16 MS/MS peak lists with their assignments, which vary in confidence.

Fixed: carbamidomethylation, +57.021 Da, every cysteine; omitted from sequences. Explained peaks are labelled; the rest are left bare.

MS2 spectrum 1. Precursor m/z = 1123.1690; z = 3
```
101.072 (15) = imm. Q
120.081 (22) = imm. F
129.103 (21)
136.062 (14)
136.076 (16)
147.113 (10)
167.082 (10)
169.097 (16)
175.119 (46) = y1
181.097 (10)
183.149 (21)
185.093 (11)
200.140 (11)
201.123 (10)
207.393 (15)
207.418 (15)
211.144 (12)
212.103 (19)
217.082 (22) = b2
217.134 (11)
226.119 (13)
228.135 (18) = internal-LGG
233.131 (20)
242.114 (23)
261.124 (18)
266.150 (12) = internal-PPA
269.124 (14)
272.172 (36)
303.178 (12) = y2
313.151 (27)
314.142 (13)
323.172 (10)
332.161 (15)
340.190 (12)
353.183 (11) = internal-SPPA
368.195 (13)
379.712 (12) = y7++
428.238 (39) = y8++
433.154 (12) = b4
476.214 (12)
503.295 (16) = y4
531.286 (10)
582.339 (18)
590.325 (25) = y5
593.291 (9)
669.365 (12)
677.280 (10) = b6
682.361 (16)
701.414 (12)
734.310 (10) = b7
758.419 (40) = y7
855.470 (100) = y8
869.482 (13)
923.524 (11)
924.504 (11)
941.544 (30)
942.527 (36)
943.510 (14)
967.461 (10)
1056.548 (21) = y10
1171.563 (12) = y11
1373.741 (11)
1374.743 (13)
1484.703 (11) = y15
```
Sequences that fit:
* TDTDPFGPDDS[Phospho]LTGSAILGGAQDNSPPASSLQR (45%)
* TDTDPFGPDDSLTGS[Phospho]AILGGAQDNSPPASSLQR (25%)
* TDTDPFGPDDSLT[Phospho]GSAILGGAQDNSPPASSLQR (20%)
The doubt is over which residue is modified.

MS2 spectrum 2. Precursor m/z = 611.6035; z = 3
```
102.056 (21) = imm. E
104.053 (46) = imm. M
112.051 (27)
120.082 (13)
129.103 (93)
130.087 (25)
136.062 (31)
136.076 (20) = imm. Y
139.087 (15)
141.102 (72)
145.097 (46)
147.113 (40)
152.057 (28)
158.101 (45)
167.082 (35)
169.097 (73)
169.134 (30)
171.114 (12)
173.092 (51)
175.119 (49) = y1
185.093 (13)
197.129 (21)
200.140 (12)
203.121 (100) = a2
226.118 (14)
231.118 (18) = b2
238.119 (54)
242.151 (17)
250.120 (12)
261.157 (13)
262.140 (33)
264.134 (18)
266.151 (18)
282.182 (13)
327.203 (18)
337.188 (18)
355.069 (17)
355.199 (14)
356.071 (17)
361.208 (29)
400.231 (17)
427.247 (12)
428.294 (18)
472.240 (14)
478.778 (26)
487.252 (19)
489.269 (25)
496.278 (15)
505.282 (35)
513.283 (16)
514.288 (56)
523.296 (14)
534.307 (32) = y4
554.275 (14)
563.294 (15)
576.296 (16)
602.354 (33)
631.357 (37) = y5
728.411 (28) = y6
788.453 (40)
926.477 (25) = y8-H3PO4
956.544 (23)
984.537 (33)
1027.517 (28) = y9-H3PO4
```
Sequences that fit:
* MVSTGTMTES[Phospho]PPPVYR (85%)
* MVSTGTMT[Phospho]ESPPPVYR (5%)
The doubt is over which residue is modified.
Molecular formula: C75H122N19O28PS2
Precursor error: +0.1 ppm
Bonds covered: 5 of 15
Order taken from the database: M1-V2, S3-S10, P13-Y15

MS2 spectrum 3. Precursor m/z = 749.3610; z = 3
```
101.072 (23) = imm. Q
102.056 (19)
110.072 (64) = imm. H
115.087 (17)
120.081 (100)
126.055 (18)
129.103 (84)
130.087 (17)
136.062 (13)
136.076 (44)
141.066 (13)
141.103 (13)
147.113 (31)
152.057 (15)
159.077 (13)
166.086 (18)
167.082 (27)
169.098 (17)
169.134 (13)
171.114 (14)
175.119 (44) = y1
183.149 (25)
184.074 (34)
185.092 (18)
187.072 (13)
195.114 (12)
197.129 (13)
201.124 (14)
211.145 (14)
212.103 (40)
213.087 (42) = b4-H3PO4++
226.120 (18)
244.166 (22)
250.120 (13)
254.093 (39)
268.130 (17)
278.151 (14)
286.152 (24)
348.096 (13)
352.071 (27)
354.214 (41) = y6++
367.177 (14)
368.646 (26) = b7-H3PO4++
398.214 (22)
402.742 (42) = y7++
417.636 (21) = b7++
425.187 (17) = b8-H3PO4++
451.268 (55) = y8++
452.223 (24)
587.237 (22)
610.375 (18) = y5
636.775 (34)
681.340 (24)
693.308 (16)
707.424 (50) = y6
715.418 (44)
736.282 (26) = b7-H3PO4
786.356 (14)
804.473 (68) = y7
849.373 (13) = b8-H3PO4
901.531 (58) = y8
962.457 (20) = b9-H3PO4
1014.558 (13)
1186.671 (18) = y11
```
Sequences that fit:
* S[Phospho]SHMSSHILPSTPPPPQLPR (45%)
* SS[Phospho]HMSSHILPSTPPPPQLPR (20%)
* SSHMS[Phospho]SHILPSTPPPPQLPR (15%)
* SSHMSS[Phospho]HILPSTPPPPQLPR (5%)
The doubt is over which residue is modified.

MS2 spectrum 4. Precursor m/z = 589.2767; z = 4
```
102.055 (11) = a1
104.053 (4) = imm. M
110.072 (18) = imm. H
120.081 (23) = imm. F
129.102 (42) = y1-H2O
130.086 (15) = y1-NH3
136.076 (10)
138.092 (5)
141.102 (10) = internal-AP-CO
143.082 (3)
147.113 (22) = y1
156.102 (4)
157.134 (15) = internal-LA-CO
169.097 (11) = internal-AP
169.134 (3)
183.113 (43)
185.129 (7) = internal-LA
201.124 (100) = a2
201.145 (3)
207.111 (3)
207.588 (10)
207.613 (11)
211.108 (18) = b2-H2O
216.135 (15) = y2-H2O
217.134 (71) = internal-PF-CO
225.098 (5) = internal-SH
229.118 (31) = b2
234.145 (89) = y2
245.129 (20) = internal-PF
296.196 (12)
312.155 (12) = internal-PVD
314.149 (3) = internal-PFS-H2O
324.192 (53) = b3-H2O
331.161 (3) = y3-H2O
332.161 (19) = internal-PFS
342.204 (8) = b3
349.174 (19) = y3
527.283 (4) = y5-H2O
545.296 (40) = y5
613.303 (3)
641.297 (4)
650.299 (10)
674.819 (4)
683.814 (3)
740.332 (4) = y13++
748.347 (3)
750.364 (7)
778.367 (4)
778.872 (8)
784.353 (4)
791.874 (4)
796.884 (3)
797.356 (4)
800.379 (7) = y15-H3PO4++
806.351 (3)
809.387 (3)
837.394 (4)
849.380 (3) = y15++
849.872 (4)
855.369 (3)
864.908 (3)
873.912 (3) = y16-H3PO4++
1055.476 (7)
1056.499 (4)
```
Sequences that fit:
* EVLAPFSMSHTNGRTT[Phospho]PVDSK (40%)
* EVLAPFS[Phospho]MSHTNGRTTPVDSK (15%)
* EVLAPFSMS[Phospho]HTNGRTTPVDSK (15%)
* EVLAPFSMSHTNGRT[Phospho]TPVDSK (10%)
The doubt is over which residue is modified.

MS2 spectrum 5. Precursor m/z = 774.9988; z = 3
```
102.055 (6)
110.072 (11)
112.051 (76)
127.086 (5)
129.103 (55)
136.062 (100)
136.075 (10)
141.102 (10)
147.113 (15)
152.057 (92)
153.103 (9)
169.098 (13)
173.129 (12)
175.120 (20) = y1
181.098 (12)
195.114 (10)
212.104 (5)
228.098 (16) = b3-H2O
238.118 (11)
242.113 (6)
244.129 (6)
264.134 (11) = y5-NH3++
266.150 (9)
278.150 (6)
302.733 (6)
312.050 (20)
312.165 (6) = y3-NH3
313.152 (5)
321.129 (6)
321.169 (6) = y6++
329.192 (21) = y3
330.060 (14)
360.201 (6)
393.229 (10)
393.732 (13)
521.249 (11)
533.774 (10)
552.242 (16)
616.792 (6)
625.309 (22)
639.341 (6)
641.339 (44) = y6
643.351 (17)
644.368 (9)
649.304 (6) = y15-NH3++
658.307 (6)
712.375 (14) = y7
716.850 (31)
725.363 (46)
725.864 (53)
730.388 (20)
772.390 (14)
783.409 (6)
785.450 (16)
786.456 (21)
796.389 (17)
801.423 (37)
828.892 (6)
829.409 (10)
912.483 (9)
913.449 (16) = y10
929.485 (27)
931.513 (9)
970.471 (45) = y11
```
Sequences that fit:
* SSASS[Phospho]PAPPM[Oxidation]GMGVGGGSAPNTPGR (35%)
* S[Phospho]SASSPAPPMGM[Oxidation]GVGGGSAPNTPGR (20%)
* S[Phospho]SASSPAPPM[Oxidation]GMGVGGGSAPNTPGR (15%)
* SSAS[Phospho]SPAPPM[Oxidation]GMGVGGGSAPNTPGR (10%)
The doubt is over which residue is modified.

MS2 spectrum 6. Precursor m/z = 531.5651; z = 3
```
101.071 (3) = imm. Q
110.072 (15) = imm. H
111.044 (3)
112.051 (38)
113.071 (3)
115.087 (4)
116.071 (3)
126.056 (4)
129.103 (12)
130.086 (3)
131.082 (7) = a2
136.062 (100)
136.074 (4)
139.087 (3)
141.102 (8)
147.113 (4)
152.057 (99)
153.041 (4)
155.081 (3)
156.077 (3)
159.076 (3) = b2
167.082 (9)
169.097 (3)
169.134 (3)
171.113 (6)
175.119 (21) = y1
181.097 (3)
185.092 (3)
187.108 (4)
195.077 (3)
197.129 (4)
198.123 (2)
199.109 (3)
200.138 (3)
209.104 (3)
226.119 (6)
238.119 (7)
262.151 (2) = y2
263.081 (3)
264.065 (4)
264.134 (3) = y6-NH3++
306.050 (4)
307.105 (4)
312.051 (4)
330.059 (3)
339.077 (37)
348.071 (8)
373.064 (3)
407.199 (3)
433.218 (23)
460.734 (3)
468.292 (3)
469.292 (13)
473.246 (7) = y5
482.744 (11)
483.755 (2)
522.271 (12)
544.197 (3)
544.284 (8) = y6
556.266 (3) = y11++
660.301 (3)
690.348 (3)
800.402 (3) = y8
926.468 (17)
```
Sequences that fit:
* ASGS[Phospho]VSSHQQAGGPSR (85%)
Molecular formula: C59H98N23O27P
Precursor error: -0.3 ppm
Bonds covered: 7 of 15
Order taken from the database: A1-S2, G3-V5, S6-H8, G12-P14

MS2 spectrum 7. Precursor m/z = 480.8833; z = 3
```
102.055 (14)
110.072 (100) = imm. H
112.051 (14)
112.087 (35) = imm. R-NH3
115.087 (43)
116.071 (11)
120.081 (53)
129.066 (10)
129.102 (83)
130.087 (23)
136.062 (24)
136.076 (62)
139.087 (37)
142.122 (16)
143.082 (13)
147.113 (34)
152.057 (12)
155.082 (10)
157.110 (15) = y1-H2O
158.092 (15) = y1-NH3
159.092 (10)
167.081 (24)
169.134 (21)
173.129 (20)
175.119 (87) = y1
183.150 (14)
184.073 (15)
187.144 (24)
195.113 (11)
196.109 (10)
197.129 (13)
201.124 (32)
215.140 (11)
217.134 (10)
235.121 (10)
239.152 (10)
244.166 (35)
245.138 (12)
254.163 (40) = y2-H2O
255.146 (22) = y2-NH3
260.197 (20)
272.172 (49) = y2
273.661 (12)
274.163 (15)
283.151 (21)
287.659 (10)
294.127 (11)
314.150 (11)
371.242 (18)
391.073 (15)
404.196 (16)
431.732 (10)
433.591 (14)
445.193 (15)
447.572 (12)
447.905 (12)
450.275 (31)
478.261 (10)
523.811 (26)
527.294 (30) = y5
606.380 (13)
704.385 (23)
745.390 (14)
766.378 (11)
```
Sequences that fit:
* T[Phospho]HSNHGSIPGTPR (45%)
* THSNHGS[Phospho]IPGTPR (25%)
* THS[Phospho]NHGSIPGTPR (15%)
The doubt is over which residue is modified.

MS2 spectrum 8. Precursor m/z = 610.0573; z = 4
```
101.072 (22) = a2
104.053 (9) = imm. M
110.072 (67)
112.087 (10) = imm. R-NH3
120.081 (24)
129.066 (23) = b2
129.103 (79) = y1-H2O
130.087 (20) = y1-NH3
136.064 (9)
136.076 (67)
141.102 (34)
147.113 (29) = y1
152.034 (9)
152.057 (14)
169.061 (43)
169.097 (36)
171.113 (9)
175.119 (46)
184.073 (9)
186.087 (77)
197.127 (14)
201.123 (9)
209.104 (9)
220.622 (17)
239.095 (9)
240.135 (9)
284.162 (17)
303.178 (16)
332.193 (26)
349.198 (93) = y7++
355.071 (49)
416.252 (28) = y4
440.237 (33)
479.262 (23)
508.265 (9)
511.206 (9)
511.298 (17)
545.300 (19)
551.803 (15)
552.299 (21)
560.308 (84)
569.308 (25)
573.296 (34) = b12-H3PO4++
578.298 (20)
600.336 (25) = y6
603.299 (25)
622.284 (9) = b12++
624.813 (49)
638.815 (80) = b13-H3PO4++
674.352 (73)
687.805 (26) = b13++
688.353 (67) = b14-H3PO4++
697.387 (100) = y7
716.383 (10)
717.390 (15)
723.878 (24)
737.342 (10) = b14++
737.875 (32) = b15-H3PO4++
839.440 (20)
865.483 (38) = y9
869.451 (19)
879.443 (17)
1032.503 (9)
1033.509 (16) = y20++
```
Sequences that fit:
* AGSRERPS[Phospho]PPAGMVVPAPPSPATK (80%)
* AGS[Phospho]RERPSPPAGMVVPAPPSPATK (10%)
The doubt is over which residue is modified.

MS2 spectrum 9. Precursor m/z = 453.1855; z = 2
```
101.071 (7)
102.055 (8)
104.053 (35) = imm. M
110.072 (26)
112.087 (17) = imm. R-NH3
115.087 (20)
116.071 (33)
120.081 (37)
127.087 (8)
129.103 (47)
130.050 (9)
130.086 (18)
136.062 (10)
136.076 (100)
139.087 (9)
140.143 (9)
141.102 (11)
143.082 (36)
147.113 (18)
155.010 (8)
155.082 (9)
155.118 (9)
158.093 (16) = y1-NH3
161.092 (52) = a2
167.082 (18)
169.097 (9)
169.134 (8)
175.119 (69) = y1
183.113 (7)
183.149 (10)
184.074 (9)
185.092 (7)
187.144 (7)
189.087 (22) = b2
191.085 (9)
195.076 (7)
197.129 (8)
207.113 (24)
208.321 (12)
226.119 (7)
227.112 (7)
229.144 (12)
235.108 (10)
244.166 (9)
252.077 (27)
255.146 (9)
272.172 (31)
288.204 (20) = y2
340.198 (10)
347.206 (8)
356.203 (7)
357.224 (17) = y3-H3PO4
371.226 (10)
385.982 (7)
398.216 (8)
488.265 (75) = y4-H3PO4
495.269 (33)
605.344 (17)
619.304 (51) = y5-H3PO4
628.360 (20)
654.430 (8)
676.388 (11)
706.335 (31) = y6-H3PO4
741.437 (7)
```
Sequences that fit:
* TSMMS[Phospho]LR (99%)
Molecular formula: C32H61N10O14PS2
Precursor error: +1.8 ppm
Bonds covered: 3 of 6
Order taken from the database: T1-S2, M3-S5

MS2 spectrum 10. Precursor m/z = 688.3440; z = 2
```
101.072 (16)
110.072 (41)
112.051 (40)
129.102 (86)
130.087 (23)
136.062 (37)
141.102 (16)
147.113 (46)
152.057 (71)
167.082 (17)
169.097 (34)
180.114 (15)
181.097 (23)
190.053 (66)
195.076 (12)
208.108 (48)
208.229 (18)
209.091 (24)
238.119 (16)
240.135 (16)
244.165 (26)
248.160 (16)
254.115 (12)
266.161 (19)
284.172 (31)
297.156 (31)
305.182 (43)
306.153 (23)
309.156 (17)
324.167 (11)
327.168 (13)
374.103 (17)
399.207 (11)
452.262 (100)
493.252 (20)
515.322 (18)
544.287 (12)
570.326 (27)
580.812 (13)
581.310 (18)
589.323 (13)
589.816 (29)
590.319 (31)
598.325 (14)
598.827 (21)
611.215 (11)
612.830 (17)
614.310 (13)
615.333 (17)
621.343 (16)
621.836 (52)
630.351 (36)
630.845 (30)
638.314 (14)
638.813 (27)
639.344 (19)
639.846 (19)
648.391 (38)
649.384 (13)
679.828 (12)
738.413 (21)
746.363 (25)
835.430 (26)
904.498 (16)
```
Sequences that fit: unknown

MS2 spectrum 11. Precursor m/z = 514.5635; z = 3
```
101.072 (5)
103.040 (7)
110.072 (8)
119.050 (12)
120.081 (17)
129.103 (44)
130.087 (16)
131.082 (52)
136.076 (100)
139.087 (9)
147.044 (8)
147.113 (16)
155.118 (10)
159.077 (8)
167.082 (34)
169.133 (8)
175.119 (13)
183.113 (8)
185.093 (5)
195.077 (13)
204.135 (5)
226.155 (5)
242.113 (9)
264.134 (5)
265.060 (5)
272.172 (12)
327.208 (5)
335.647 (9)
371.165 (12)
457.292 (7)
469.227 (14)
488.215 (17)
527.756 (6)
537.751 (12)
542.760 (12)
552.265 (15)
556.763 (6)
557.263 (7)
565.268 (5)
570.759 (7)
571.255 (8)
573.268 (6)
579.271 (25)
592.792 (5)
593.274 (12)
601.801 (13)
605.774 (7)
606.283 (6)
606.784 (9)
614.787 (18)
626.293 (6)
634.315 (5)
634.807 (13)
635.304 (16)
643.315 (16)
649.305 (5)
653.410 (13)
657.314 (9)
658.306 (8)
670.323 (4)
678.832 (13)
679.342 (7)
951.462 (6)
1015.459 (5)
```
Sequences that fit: no reliable match

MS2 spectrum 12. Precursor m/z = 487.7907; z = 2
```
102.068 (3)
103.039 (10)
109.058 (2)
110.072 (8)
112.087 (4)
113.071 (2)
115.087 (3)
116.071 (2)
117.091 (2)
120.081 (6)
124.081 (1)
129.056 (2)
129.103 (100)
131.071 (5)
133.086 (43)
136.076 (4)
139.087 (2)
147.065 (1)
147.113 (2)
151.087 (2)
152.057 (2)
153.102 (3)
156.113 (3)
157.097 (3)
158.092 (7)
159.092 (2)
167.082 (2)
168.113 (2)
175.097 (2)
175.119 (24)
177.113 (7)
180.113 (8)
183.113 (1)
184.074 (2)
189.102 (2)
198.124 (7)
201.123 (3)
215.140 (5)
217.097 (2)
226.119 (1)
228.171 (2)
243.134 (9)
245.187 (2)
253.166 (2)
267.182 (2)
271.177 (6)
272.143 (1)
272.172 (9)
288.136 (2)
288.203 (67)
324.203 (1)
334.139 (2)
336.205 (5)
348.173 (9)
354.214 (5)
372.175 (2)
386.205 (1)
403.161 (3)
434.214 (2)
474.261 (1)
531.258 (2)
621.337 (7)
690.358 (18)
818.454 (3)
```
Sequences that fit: none found

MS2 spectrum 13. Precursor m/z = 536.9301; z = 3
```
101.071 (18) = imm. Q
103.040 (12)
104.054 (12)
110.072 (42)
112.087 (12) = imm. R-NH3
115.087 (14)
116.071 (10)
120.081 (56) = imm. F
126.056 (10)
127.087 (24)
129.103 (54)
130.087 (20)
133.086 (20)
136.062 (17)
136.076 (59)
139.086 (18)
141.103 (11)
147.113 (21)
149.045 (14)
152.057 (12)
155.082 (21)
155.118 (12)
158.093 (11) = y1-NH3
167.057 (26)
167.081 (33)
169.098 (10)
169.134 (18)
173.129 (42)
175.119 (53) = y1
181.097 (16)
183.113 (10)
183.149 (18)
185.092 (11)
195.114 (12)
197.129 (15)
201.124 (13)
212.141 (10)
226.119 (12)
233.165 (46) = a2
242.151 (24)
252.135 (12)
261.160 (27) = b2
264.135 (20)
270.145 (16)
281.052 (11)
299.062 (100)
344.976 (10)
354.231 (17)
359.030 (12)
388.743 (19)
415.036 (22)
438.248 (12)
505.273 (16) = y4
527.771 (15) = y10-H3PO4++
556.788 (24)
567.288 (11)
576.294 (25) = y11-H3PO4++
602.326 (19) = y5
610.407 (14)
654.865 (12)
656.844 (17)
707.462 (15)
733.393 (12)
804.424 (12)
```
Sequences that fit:
* IFVPPGTQS[Phospho]PTQTR (80%)
* IFVPPGT[Phospho]QSPTQTR (5%)
The doubt is over which residue is modified.

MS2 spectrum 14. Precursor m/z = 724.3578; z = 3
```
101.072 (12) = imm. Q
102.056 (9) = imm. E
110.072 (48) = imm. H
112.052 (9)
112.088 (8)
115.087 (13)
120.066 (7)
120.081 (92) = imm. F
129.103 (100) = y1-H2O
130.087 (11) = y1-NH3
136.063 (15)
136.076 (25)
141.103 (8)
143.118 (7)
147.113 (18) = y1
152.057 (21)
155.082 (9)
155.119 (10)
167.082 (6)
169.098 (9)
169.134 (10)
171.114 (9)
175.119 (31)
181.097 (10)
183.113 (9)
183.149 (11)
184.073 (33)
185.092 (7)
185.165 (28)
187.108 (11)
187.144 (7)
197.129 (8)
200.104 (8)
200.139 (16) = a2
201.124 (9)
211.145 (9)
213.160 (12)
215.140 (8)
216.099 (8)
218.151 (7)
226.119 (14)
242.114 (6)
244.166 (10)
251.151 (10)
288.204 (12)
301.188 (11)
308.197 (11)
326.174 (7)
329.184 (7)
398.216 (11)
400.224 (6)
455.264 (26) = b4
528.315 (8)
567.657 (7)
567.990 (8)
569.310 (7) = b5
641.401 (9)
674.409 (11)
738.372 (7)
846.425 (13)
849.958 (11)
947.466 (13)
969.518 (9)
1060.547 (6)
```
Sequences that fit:
* NIINNVHEFGQLTPENGM[Oxidation]K (30%)

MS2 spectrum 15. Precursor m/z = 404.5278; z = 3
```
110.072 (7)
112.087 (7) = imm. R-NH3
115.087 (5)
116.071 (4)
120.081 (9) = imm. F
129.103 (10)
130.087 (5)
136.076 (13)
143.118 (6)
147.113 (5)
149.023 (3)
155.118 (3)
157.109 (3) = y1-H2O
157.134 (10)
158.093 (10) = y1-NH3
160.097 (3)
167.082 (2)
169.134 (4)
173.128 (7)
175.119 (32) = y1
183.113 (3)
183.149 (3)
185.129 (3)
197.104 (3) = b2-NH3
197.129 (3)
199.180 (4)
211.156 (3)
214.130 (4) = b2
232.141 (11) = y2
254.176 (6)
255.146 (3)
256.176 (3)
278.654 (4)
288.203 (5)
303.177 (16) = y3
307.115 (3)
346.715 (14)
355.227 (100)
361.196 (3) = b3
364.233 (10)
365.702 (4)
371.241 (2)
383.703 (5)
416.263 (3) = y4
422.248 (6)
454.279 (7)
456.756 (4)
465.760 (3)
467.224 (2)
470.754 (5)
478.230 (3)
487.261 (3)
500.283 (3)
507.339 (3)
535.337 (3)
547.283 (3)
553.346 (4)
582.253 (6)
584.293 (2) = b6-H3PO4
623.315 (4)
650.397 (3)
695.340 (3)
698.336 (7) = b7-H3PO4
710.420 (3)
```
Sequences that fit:
* GRFPS[Phospho]GNLAGR (95%)
Molecular formula: C48H79N18O17P
Precursor error: +0.6 ppm
Bonds covered: 6 of 10
Order taken from the database: G1-R2, P4-N7

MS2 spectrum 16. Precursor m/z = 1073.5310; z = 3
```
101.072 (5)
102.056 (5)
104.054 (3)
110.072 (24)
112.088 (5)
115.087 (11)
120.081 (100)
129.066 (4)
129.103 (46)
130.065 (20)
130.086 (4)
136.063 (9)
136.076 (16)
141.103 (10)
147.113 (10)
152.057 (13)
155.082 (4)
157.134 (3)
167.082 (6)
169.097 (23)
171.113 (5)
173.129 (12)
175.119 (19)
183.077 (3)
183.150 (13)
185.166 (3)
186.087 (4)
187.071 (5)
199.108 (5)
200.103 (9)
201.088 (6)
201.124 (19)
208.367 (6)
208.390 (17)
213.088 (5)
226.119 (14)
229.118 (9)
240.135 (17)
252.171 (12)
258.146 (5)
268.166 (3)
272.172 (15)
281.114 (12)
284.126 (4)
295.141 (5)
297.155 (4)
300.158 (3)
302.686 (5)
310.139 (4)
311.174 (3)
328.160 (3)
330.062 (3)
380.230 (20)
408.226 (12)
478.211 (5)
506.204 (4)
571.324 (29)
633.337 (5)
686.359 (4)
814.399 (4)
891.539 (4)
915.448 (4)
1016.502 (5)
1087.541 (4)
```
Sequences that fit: no peptide assigned

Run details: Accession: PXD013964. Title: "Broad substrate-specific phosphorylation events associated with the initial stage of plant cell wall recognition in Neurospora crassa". Species sampled: Neurospora crassa. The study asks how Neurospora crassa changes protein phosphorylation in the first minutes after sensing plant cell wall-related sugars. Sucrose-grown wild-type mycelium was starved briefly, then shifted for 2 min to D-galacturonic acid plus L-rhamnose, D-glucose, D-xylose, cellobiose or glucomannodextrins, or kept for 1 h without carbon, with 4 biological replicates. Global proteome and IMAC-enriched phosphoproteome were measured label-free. Proteolysis was carried out with trypsin. Tandem mass spectra were obtained on Q Exactive.